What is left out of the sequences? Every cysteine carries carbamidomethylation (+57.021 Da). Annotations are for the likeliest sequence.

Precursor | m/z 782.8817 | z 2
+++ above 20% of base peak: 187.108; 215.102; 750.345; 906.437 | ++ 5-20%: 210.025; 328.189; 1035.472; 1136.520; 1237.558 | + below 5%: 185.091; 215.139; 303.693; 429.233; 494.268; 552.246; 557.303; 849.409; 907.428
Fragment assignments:
187.11 a2
215.10 b2
215.14 int. LT
328.19 b3
429.23 b4
552.25 y5
750.35 y7
849.41 y8
906.44 y9
1035.47 y10
1136.52 y11
1237.56 y12
Peptide call: DVLTTEGVPTTCGSK - 99%
PTMs: only the fixed ones
Formula: C64H109N17O26S
Calculated mass: 1563.7450 Da
Precursor mass error: +2.4 ppm
Matched intensity: 92%
Cleavages seen: 8 of 14
Measured neutral mass: 1563.749 Da
Residues the ladder does not order: D1-V2, P9-T10, T11-K15

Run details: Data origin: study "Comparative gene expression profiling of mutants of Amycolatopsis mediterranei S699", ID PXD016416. The material is from Amycolatopsis mediterranei S699. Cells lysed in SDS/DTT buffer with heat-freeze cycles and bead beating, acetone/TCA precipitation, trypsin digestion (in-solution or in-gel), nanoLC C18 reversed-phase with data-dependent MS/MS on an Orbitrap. Sample details: material: cells. Peptides were produced with trypsin as the protease. The peptides were measured on Q Exactive.